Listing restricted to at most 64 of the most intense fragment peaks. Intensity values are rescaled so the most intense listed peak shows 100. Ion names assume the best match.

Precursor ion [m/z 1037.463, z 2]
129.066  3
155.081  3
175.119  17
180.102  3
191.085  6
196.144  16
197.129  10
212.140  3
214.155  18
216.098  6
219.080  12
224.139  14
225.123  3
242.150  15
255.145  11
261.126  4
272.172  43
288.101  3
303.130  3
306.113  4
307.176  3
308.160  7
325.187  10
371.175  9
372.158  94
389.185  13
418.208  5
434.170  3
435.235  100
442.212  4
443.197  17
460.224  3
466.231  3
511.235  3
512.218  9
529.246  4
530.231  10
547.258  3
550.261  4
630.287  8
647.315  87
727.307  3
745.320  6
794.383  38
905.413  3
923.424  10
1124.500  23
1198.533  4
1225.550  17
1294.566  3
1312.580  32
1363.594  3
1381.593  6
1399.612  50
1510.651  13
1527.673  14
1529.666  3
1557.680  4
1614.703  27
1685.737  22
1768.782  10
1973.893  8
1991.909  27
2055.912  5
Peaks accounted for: 435.235 y3, 372.158 b3-NH3, 647.315 y5, 1399.612 y12, 272.172 y2, 794.383 y6, 1312.580 y11, 1614.703 y14, 1124.500 y9, 1685.737 y15, 214.155 a2, 175.119 y1, 443.197 b4-NH3, 1225.550 y10, 242.150 b2, 224.139 b2-H2O, 1527.673 y13, 389.185 b3, 1510.651 y13-NH3, 219.080 internal M[+15.9949]A, 255.145 y2-NH3, 325.187 b3-CH4SO, 530.231 b5-NH3, 1768.782 y16-CH4SO, 923.424 y7, 371.175 b3-H2O, 630.287 y5-NH3, 1381.593 y12-H2O, 745.320 b7-NH3, 191.085 internal M[+15.9949]A-CO, 216.098 internal SQ, 418.208 y3-NH3, 550.261 y4, 442.212 b4-H2O, 261.126 internal LM[+15.9949], 306.113 internal M[+15.9949]AS, 529.246 b5-H2O, 288.101 internal M[+15.9949]AS-H2O, 460.224 b4, 225.123 b2-NH3, 303.130 internal SQS, 547.258 b5, 1294.566 y11-H2O, 434.170 internal M[+15.9949]ASQ, 905.413 y7-H2O
ID: QLM[+15.9949]ASQSSTSNEFPDYPR
Reliability: 99%
PTMs: oxidation on M3
Monoisotopic mass: 2072.9109 Da
Intensity explained: 87%
Cleavages seen: 15 of 17
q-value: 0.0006
Source protein: Nuclear pore complex protein Nup153 (LOC118267598, A0A9R0EIW8)
Protein's organism: Spodoptera frugiperda
Precursor neutral mass: 2072.911 Da

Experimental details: The study covers Spodoptera frugiperda and Trichoplusia ni. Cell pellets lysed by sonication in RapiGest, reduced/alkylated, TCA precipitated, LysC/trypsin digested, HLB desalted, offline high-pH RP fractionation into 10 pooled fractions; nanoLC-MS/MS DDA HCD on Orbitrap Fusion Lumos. Conditions of this sample: strain: Sf21; material: cells; extract: tryptic peptides, high pH reversed-phase prefractionated; method: MaxQuant Andromeda peak list, HCD FTMS. The enzyme used for digestion was trypsin. Multiply charged fragments may be listed at their singly charged m/z, since the data were charge-deconvoluted.